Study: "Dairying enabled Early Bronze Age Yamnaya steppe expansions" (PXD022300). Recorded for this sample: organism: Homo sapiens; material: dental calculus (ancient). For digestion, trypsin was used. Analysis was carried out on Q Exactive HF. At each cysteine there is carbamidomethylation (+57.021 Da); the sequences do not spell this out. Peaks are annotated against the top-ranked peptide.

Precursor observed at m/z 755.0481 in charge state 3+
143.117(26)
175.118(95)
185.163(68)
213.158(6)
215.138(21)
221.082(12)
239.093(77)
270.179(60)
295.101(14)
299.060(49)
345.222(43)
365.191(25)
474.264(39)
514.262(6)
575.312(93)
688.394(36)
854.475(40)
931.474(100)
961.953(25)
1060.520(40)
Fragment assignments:
mz,ion
175.118,y1
345.222,y3
474.264,y4
575.312,y5
688.394,y6
931.474,y9
1060.520,y10
961.953,y18²⁺
213.158,b2
270.179,b3
854.475,b9
185.163,a2
215.138,internal LT
514.262,internal PPGYV
Putative peptide: LVGAPPGYVGYEQ[Deamidated]GGQ[Deamidated]LTEAVR
Certainty: high
Mods: deamidation on Q13 and deamidation on Q16
Theoretical neutral mass: 2262.1168 Da
Precursor error: +2.5 ppm